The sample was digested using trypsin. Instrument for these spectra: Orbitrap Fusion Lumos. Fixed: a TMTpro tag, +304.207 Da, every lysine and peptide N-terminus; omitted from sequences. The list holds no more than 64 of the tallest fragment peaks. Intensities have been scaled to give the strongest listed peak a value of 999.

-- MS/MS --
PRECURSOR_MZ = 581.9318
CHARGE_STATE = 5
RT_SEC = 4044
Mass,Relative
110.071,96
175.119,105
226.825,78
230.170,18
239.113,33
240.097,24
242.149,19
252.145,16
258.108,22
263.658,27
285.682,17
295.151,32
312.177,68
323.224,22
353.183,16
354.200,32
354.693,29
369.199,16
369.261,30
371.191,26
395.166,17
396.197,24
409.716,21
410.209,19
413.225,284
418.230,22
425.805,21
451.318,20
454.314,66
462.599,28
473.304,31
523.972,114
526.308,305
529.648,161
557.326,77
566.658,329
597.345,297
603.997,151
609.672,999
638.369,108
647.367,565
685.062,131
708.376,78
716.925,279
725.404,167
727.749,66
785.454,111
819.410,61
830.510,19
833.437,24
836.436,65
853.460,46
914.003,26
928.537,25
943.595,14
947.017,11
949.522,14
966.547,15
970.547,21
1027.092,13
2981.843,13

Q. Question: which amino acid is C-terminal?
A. It is arginine (R).

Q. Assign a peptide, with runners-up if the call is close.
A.
1) KLGYTFNHQELLQQALTHR, very high

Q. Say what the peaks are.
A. 175.12 y1; 312.18 y2; 413.23 y3; 526.31 y4; 263.66 y4++; 597.35 y5; 725.40 y6; 853.46 y7; 966.55 y8; 369.26 b1++; 425.81 b2++; 454.31 b3++; 716.93 b7++; 785.45 b8++; 523.97 b8+++; 566.66 b9+++; 914.00 b10++; 609.67 b10+++; 970.55 b11++; 647.37 b11+++; 1027.09 b12++; 685.06 b12+++; 727.75 b13+++; 295.15 y2-NH3; 396.20 y3-NH3; 708.38 y6-NH3; 354.20 y6-H2O++; 354.69 y6-NH3++; 836.44 y7-NH3; 418.23 y7-H2O++; 949.52 y8-NH3; 239.11 internal TH; 240.10 internal QE-H2O; 242.15 internal LQ; 258.11 internal QE; 353.18 internal QEL-H2O; 371.19 internal QEL; 395.17 internal HQE; 110.07 H immonium

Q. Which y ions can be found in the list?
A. y1, y2, y3, y4, y5, y6, y7 and y8.

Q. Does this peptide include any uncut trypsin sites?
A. The number of missed sites is 1: after K1.

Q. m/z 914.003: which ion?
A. m/z 914.003 represents b10++, namely the first 10 residues (KLGYTFNHQE), charge 2+.